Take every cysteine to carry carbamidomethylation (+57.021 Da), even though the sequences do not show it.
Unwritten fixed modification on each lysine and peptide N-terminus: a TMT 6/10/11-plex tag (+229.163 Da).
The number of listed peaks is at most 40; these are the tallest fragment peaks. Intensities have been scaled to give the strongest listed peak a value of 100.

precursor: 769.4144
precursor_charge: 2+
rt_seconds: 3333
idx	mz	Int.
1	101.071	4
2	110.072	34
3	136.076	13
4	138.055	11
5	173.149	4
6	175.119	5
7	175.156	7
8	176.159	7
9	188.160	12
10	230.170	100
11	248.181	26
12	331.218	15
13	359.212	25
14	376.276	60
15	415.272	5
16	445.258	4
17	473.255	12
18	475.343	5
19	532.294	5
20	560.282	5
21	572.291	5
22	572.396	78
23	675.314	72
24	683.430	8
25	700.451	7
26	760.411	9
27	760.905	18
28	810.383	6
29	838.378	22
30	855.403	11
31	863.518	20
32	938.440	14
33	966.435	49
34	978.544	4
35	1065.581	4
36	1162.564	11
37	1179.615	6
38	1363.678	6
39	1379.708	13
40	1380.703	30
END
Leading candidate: ENSDYQPVK
Estimated confidence: almost certain, 99%
Not ruled out: none close
Mods: only the fixed ones
Molecular formula: C62[13C]8H110N14[15N]2O22
Monoisotopic mass: 1536.8190 Da
Mass error: -3.1 ppm
Intensity explained: 77%
Backbone bonds with an ion: 8 of 8
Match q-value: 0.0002
Organism: Bos taurus
Measured neutral mass: 1536.814 Da
Fragment assignments:
tag ion 230.170
y3 572.396
b4 675.314
y1 376.276
b6 966.435
b1 359.212
b5 838.378
y5 863.518
prec-NH3²⁺ 760.905
a1 331.218
a6 938.440
immonium Y 136.076
b2 473.255
b8 1162.564
prec-H2O²⁺ 760.411
y4-NH3 683.430
y4 700.451
a5 810.383
y8 1179.615
a3 532.294
b3 560.282
y2 475.343
immonium Q 101.071
a2 445.258
y6 978.544
y7 1065.581

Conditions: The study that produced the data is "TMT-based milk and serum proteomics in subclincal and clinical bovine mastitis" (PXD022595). The analysed material came from Bos taurus. Conditions of this sample: material: serum. Protease: trypsin. Which instrument? Q Exactive.